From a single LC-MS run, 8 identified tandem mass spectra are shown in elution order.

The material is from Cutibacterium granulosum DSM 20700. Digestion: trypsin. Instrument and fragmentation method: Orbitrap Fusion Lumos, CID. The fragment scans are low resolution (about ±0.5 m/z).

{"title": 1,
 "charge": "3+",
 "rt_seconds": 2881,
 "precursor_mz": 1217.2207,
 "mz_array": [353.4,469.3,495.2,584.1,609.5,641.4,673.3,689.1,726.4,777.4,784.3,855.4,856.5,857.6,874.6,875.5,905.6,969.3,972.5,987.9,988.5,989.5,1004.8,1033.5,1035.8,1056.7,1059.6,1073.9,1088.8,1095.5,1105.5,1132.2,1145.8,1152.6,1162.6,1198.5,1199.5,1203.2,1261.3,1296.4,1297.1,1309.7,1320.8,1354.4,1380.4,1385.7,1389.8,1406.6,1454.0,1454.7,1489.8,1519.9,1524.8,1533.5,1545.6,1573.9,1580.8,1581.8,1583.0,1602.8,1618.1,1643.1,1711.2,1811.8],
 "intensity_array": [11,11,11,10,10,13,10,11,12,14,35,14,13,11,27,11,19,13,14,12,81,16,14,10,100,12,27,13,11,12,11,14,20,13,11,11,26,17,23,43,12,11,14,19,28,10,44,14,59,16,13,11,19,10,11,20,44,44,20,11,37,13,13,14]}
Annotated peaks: {"y5": 609.5, "y7 +PA": 777.4, "y8 +P": 874.6, "y9 +N": 988.5, "y14^2": 784.3, "y17^2 +GAD": 905.6, "y19^2 +PY": 1035.8, "y24^2": 1296.4, "y27^2 +EAD": 1454.0, "y29^2 +AA": 1524.8, "y31^2 +AD": 1618.1, "y33^2 +AD": 1711.2, "b8": 673.3, "b12": 1059.6, "b17": 1580.8, "b6-H2O": 469.3, "b9-H2O": 726.4, "b10-H2O": 855.4, "b22-H2O^2 or b32^3": 1033.5, "y8 iso1": 875.5, "y9 iso1": 989.5, "b17 iso1": 1581.8}
Top candidate: ASAADADAAEADAAELHPYGADSYRGDNPPAGYEIK
Conf.: high, 90%
PTMs: none; Calculated monoisotopic mass: 3648.6241 Da; Explained intensity: 52%; From protein: Large ribosomal subunit protein uL4 (rplD, U1F7X2); Residues: 211-246

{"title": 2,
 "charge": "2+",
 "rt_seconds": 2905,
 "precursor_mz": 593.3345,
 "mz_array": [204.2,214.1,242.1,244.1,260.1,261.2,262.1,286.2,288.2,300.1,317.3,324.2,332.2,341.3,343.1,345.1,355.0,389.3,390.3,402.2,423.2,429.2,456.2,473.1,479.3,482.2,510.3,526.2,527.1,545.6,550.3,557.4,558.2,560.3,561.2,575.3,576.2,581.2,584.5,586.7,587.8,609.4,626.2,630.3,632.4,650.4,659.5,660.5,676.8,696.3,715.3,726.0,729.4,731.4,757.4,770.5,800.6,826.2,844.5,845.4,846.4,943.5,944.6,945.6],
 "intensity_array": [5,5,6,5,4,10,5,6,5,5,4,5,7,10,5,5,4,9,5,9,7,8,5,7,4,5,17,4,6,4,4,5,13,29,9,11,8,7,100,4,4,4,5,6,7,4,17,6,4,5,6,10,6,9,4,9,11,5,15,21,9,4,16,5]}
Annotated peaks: {"y2 +IR": 288.2, "y3 +N": 402.2, "y5 +SA": 560.3, "y6 +V": 659.5, "y8 +GE": 845.4, "y9 +V": 944.6, "b2 +QL": 242.1, "b3 +V": 341.3, "b5 +GE": 527.1, "b6 +V": 626.2, "y4-NH3": 456.2, "y7-H2O": 770.5, "b3-NH3": 324.2, "b5-NH3": 510.3, "b6-NH3": 609.4, "b7-NH3": 696.3, "a2": 214.1, "prec-H2O^2": 584.5, "y5 iso1": 561.2, "y6 iso1": 660.5, "y8 iso1": 846.4, "y9 iso1": 945.6}
Top candidate: QLVGEVSANIR
Conf.: very high, 99%
PTMs: none; Calculated monoisotopic mass: 1184.6513 Da; Explained intensity: 53%; From protein: Large ribosomal subunit protein uL6 (rplF, U1G9S0); Residues: 141-151

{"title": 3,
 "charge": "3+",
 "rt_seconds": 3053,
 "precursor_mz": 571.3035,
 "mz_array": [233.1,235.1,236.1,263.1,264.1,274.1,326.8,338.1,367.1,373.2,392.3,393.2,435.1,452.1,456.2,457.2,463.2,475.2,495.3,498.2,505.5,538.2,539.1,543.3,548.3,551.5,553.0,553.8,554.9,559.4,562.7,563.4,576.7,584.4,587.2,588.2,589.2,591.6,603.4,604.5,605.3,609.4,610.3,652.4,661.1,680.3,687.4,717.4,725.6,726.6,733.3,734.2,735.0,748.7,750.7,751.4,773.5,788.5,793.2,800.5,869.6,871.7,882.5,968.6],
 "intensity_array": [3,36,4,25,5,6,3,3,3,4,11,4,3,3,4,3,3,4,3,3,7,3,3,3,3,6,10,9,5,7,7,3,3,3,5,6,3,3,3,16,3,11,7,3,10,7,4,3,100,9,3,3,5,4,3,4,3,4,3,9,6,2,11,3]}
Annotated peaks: {"y12^2": 661.1, "y13^2 +E": 725.6, "b2 +YV": 263.1, "b3 +E": 392.3, "b4 +I": 505.5, "a2": 235.1, "b5 or y11^2": 604.5, "b3 iso1": 393.2}
Top candidate: YVEIVEVLDHPAAEK
Conf.: high, 90%
PTMs: none; Calculated monoisotopic mass: 1710.8829 Da; Explained intensity: 46%; From protein: Glycosyltransferase (H641_05385, U1FCH4); Residues: 53-67

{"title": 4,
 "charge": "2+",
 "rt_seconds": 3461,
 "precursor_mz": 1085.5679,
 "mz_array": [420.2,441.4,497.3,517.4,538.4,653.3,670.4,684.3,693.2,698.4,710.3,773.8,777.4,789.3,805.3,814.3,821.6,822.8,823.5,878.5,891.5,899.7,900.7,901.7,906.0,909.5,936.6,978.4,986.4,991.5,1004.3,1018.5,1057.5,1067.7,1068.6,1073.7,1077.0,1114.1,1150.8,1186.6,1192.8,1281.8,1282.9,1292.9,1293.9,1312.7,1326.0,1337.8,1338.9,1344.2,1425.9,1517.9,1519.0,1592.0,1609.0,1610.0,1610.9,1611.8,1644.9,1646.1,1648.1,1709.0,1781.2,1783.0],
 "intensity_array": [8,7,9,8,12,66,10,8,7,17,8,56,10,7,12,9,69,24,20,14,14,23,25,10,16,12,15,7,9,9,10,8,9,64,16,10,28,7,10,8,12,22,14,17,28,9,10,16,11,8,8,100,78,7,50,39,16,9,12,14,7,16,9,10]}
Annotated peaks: {"y5": 517.4, "y7 +FI": 777.4, "y9 +TL": 991.5, "y12 +TSL": 1292.9, "y15 +PGA": 1517.9, "y19^2": 978.4, "b5": 538.4, "b6 +D": 653.3, "b9 +PGA": 878.5, "b17": 1783.0, "b8-H2O": 789.3, "y15 iso1": 1519.0}
Top candidate: SKGHQDPGATSLTLFIEAAAR
Conf.: high, 90%
PTMs: none; Calculated monoisotopic mass: 2169.1178 Da; Explained intensity: 28%; From protein: Dihydroxyacetone kinase (L860_00825, A0A9X5LUN4); Residues: 190-210

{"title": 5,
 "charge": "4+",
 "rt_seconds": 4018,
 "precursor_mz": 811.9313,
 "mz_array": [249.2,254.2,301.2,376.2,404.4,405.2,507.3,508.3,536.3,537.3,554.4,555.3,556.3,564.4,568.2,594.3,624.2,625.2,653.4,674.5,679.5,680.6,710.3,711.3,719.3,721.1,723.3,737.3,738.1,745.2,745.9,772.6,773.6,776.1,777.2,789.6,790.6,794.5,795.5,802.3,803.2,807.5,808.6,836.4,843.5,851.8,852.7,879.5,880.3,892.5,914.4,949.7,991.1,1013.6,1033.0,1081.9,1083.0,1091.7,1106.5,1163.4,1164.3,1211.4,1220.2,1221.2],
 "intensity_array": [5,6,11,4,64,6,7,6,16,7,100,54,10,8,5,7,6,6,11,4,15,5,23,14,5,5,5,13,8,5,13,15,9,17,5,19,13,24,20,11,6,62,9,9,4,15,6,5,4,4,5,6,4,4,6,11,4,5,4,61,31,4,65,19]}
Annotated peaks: {"y3 +GPK": 301.2, "y6 +PGV": 554.4, "y7 +V": 653.4, "y8 +G": 710.3, "y9 +P": 807.5, "y9^2": 404.4, "y14^2": 679.5, "y16^2 +GE": 772.6, "y20^2": 949.7, "b3 +YLV": 376.2, "b11^2": 674.5, "b13^2 +AA": 745.9, "b14^2 +L": 802.3, "b15^2 +V": 851.8, "b21^2": 1163.4, "b21^3": 776.1, "y6-H2O": 536.3, "y9-H2O": 789.6, "a2": 249.2, "y9 iso1": 808.6}
Top candidate: YLVSPERYPELAALVGEHADNLPGVPGVGPK
Conf.: very high, 99%
PTMs: none; Calculated monoisotopic mass: 3243.6928 Da; Explained intensity: 51%; From protein: DNA polymerase I (polA, U1FAR7); Residues: 173-203

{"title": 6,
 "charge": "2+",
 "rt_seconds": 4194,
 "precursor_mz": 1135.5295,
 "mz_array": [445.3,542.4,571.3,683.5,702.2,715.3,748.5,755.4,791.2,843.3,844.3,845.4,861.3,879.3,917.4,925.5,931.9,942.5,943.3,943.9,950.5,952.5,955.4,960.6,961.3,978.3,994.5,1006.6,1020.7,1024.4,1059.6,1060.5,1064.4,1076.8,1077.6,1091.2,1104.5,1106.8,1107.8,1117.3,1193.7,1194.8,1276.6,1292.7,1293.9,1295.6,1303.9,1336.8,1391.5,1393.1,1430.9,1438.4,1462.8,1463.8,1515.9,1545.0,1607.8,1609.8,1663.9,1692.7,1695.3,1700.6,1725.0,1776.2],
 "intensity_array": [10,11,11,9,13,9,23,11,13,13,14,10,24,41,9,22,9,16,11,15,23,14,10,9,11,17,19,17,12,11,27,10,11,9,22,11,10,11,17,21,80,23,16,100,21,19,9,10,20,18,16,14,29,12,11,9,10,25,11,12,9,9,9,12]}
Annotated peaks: {"y7": 748.5, "y9 +AM": 950.5, "y10 +N": 1064.4, "y11 +E": 1193.7, "y12 +V": 1292.7, "y14 +AV": 1462.8, "y15 +F": 1609.8, "y16 +D": 1725.0, "b10": 978.3, "b11 +V": 1077.6, "b8-NH3": 791.2, "b9-H2O": 861.3, "b10-H2O": 960.6, "b10-NH3": 961.3, "b11-H2O": 1059.6, "y4 or b5": 445.3, "b9 or y8": 879.3, "b14 or y13": 1391.5, "y11 iso1": 1194.8, "y12 iso1": 1293.9, "y14 iso1": 1463.8}
Top candidate: GEGNSTDFAVVENAMMTANAIK
Conf.: very high, 99%
PTMs: none; Calculated monoisotopic mass: 2269.0355 Da; Explained intensity: 50%

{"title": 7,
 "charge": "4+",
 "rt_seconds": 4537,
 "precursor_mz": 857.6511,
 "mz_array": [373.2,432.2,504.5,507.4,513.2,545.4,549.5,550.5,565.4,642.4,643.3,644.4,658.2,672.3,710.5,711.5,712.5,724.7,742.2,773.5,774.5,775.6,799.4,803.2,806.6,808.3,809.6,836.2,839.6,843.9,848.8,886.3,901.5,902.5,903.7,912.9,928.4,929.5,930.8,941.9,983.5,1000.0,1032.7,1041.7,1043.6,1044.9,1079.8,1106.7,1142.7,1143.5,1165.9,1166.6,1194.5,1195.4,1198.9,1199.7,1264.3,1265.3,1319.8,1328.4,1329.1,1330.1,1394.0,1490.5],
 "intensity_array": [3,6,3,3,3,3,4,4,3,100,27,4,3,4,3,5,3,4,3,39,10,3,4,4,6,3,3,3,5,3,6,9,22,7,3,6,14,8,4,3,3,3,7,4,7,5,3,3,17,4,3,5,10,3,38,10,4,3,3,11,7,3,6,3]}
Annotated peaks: {"y4": 432.2, "y5 +L": 545.4, "y6 +P": 642.4, "y7 +M": 773.5, "y8 +Q": 901.5, "y9 +M": 1032.7, "y18^2": 1043.6, "y21^2 +GDE": 1194.5, "b8": 799.4, "b9 +E": 928.4, "b10 +I": 1041.7, "b20^2": 1106.7, "b22^2 +AL": 1198.9, "b23^2 +M": 1264.3, "b24^2 +Q": 1328.4, "y6 iso1": 643.3, "y7 iso1": 774.5, "y8 iso1": 902.5, "b9 iso1": 929.5}
Top candidate: AHGLESFGEIGDEFDPMLHEALMQMPLEGAR
Conf.: high, 90%
PTMs: none; Calculated monoisotopic mass: 3426.5683 Da; Explained intensity: 63%; From protein: Protein GrpE (grpE, U1EZ72); Residues: 150-180

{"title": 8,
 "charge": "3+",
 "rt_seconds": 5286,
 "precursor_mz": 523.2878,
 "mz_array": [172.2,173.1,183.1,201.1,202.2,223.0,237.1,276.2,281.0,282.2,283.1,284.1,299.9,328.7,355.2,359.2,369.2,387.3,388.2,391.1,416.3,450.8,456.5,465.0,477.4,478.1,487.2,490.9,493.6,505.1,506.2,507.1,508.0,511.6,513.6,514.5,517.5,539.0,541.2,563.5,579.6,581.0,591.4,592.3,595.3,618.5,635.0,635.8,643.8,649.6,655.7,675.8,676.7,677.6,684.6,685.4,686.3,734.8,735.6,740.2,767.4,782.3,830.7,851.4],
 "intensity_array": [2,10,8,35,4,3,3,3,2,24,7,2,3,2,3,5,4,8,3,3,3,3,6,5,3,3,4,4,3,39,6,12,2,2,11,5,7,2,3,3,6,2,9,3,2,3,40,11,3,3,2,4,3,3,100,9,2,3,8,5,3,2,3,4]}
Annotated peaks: {"y2 +EK": 276.2, "y7": 767.4, "y12^2": 591.4, "y13^2 +S": 635.0, "y14^2 +V": 684.6, "b2 +VT": 201.1, "b4 +VS": 387.3, "b2-H2O": 183.1, "b3-H2O": 282.2, "a2": 173.1}
Top candidate: VTVSGSGNVAIHAVEK
Conf.: high, 90%
PTMs: none; Calculated monoisotopic mass: 1566.8366 Da; Explained intensity: 48%